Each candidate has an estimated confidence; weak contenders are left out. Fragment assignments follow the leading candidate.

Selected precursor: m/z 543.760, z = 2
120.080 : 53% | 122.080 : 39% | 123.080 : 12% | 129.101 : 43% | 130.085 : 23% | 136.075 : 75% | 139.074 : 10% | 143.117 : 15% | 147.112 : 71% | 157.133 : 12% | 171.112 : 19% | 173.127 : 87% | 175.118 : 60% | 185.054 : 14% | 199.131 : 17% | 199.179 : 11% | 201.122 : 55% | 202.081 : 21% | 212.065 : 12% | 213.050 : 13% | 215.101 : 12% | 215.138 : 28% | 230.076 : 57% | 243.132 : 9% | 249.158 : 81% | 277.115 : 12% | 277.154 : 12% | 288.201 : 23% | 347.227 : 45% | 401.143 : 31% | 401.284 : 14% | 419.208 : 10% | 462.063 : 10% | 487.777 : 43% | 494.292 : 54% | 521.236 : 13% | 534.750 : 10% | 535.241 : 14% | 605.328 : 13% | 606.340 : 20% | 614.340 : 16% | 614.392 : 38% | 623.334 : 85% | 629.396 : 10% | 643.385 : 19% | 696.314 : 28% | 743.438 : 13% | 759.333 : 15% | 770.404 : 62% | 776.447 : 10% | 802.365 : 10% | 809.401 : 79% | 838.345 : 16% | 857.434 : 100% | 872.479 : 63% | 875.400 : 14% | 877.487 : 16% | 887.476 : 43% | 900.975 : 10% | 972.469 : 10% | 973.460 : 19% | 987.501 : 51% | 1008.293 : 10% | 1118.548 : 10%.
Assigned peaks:
ion	m/z
y1	147.112
y3	347.227
y4	494.292
y5	623.334
y6	770.404
y7	857.434
b2	230.076
y1-H2O	129.101
y1-NH3	130.085
y5-H2O	605.328
b2-H2O	212.065
b2-NH3	213.050
a2	202.081
parent-H2O++	534.750
parent-NH3++	535.241
Imm-F	120.080
Possible sequences:
  DNSFEFTVK (0.99)
Modifications: none | Molecular formula: C49H71N11O17 | Backbone bonds with an ion: 6 of 8 | Order taken from the database: D1-N2, T7-V8

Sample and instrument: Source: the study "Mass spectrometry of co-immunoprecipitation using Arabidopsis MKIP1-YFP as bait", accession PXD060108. Biological source: Arabidopsis thaliana. Sample conditions: strain: Col-0; extract: anti-YFP co-immunoprecipitate. Enzyme used for proteolysis: trypsin. Data were collected on Q Exactive. Where isotope peaks gave a fragment's charge, it was converted to its singly charged m/z.